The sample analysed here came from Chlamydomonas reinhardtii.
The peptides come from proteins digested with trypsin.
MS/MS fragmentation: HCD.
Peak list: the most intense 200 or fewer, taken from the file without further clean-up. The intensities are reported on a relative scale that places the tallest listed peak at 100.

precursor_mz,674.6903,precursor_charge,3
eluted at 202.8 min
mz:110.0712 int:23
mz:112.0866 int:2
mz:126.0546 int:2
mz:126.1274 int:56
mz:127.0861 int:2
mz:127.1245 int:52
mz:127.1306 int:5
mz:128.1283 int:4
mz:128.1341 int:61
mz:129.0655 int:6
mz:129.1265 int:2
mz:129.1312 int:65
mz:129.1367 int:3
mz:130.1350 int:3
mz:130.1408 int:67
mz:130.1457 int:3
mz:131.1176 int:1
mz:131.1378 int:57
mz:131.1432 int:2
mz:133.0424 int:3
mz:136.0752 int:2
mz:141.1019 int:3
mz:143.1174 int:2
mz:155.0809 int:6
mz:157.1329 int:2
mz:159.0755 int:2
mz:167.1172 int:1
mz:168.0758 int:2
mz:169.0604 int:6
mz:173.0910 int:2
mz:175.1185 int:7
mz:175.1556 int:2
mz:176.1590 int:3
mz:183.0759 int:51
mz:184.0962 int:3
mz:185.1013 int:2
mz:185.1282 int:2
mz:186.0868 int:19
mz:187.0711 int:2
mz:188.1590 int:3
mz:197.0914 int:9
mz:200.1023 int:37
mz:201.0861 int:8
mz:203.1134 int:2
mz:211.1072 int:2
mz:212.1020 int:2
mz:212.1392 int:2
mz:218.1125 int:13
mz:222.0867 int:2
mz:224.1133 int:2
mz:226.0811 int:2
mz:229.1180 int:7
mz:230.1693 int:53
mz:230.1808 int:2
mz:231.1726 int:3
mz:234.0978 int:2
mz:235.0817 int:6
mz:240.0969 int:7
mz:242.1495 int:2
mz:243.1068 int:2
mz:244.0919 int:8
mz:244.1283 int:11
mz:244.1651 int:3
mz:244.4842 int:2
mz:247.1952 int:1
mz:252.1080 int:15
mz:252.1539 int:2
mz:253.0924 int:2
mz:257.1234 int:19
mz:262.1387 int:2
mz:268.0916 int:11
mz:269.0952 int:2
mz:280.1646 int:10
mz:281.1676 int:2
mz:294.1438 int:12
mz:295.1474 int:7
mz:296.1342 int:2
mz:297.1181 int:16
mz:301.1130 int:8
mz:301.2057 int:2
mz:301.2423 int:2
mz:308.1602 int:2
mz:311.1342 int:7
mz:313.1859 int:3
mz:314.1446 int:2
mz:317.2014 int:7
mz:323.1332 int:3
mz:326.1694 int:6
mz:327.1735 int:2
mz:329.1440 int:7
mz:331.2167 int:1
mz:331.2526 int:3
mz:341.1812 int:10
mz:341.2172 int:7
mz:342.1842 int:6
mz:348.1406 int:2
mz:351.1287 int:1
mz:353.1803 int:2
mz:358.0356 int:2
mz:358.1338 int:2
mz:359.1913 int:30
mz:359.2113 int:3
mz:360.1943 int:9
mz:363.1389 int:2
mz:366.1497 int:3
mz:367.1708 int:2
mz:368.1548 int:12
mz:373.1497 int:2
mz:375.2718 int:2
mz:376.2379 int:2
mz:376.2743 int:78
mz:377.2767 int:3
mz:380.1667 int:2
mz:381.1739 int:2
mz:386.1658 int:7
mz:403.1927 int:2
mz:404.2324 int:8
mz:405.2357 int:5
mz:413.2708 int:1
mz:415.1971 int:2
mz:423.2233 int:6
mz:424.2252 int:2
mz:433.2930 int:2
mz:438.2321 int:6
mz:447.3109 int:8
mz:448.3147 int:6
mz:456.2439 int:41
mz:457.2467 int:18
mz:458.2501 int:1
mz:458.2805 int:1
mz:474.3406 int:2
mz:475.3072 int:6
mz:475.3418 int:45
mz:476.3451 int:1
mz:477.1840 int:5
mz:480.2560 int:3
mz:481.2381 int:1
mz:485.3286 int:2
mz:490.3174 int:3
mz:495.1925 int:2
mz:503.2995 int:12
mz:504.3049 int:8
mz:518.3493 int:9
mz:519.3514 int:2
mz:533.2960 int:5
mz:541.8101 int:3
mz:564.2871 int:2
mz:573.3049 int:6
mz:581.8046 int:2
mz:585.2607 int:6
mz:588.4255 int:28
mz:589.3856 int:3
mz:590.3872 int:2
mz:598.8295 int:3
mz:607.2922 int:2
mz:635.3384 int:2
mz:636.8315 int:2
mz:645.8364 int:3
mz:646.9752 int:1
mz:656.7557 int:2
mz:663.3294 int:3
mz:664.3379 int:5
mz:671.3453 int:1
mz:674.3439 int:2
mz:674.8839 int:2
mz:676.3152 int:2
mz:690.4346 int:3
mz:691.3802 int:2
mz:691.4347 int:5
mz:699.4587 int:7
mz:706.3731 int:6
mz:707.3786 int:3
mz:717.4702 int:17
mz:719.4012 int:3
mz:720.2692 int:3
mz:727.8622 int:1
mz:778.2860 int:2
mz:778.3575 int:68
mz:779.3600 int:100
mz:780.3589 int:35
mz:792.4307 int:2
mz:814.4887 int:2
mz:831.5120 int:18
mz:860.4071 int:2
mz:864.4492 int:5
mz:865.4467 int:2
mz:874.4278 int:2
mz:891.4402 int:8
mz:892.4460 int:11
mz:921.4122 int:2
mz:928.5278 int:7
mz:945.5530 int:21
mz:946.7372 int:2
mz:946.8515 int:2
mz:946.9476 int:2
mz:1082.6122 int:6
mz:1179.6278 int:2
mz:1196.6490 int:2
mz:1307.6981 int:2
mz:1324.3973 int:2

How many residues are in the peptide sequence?
The peptide is 16 residues long.

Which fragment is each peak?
{"376.2743": "y1 +K(+229.16)", "475.3418": "y2 +V", "588.4255": "y3 +L", "717.4702": "y4 +E", "831.5120": "y5 +N", "945.5530": "y6 +N", "1082.6122": "y7 +H", "541.8101": "y7^2+", "1196.6490": "y8 +N", "598.8295": "y8^2+", "719.4012": "y10^2+ +LQ", "201.0861": "b2 +(+42.01)-SA", "329.1440": "b3 +Q", "386.1658": "b4 +G", "585.2607": "b6 +QA", "699.4587": "y4-H2O", "814.4887": "y5-NH3", "928.5278": "y6-NH3", "533.2960": "y7-NH3^2+", "1179.6278": "y8-NH3", "183.0759": "b2-H2O", "311.1342": "b3-H2O", "368.1548": "b4-H2O", "173.0910": "a2", "257.1234": "internal AQG", "313.1859": "internal QAL", "314.1446": "internal QGQ", "358.1338": "internal NNE", "366.1497": "internal NHN", "380.1667": "internal QNH", "456.2439": "internal NELV", "495.1925": "internal HNNE", "110.0712": "immonium H", "230.1693": "whole tag", "126.1274": "tag reporter", "127.1245": "tag reporter", "127.1306": "tag reporter", "128.1283": "tag reporter", "128.1341": "tag reporter", "129.1265": "tag reporter", "129.1312": "tag reporter", "129.1367": "tag reporter", "130.1350": "tag reporter", "130.1408": "tag reporter", "130.1457": "tag reporter", "131.1378": "tag reporter", "131.1432": "tag reporter", "231.1726": "whole tag isotope", "377.2767": "y1 isotope", "457.2467": "internal NELV isotope", "458.2501": "internal NELV 2nd isotope", "476.3451": "y2 isotope"}

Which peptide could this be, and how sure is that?
(+42.01)-SAQGQALQNHNNELVK(+229.16)
ID confidence: 99%

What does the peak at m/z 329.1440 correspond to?
m/z 329.1440 represents b3, namely the first 3 residues (SAQ), charge 1+.

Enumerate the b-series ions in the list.
b2, b3, b4 and b6.